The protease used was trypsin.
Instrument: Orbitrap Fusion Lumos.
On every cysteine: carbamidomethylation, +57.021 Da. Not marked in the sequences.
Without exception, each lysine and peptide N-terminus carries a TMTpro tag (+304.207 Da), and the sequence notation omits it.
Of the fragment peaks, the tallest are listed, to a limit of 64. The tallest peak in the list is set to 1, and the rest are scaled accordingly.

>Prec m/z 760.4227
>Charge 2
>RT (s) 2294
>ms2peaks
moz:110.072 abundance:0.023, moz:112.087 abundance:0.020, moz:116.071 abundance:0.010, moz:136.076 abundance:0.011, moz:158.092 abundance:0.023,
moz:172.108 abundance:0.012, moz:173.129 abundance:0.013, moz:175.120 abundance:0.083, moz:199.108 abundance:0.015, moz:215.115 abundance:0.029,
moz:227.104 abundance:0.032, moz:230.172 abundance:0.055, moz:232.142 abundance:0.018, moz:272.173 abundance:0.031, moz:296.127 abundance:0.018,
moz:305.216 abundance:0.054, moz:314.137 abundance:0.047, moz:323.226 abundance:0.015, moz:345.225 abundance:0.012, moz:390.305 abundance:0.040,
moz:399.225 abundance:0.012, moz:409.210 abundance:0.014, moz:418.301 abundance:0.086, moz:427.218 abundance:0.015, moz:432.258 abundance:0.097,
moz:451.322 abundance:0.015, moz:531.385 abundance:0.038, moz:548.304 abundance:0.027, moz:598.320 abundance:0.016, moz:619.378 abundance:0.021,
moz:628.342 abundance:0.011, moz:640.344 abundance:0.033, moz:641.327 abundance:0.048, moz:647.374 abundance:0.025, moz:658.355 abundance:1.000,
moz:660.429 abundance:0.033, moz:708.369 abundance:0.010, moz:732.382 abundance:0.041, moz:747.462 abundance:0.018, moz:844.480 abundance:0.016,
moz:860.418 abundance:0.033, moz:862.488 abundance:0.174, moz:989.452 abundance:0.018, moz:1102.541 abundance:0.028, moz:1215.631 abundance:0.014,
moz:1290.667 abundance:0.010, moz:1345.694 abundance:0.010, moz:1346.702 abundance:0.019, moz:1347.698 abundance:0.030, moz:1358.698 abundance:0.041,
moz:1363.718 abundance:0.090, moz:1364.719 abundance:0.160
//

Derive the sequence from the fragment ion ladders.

Neutral precursor mass: 1518.831 Da, from m/z 760.4227 at charge 2+.

y series from the C-terminal end, starting value H2O + H+ (19.018):
y1 175.120: +156.102 = R
y2 232.142: +57.022 = G
y3 345.225: +113.083 = L/I
y4 432.258: +87.033 = S
y6 658.355: +226.097 = a gap, perhaps E + P
y8 860.418: +202.063 = a gap, perhaps A + M, or D + S
y9 989.452: +129.034 = E
y10 1102.541: +113.089 = L/I
Intact peptide (MH+) less the final y ion: 417.30 = L/I with the terminal +304.21

Reading the b ions from the N-terminus, with a proton (1.007) as the start:
b1 418.301: +417.294 = L/I with the terminal +304.21
b2 531.385: +113.084 = L/I
b3 660.429: +129.044 = E
b4 747.462: +87.033 = S
b5 862.488: +115.026 = D

That gives LLESD(226.097 Da)SLGR; these steps do not settle the rest. Read L as L or I.

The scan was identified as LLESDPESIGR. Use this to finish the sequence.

PE weighs 226.095, for the gap of 226.097.
Whole peptide: calculated 1518.821 Da, measured 1518.831.

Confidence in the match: 0.99
Annotation: 175.120 [y1]; 232.142 [y2]; 345.225 [y3]; 432.258 [y4]; 658.355 [y6]; 860.418 [y8]; 989.452 [y9]; 1102.541 [y10]; 418.301 [b1]; 531.385 [b2]; 660.429 [b3]; 747.462 [b4]; 862.488 [b5]; 158.092 [y1-NH3]; 215.115 [y2-NH3]; 640.344 [y6-H2O]; 641.327 [y6-NH3]; 844.480 [b5-H2O]; 390.305 [a1]; 199.108 [internal PE-CO]; 227.104 [internal PE]; 296.127 [internal PES-H2O]; 314.137 [internal PES]; 427.218 [internal PESI]; 112.087 [imm. R-NH3]; 305.216 [cleaved tag]